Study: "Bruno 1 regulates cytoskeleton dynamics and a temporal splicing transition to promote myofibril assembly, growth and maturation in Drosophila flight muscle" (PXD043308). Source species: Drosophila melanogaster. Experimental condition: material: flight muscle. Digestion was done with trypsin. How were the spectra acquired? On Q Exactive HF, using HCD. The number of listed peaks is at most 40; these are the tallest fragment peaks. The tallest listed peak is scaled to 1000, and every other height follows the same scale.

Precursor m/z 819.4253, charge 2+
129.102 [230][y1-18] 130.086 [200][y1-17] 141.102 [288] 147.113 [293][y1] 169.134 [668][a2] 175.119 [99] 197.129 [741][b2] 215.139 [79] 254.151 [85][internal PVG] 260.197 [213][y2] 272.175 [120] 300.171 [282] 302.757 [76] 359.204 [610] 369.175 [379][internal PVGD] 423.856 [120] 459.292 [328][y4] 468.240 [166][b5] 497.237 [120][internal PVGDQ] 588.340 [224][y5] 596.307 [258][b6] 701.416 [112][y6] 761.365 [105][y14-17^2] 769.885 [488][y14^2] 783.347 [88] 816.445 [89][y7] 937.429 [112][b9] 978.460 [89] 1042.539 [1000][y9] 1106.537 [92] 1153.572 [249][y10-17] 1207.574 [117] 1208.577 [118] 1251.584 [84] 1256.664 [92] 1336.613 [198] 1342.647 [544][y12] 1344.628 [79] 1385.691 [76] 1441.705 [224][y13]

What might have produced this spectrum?
VPVGDQPEDIEAQIK, probability 99%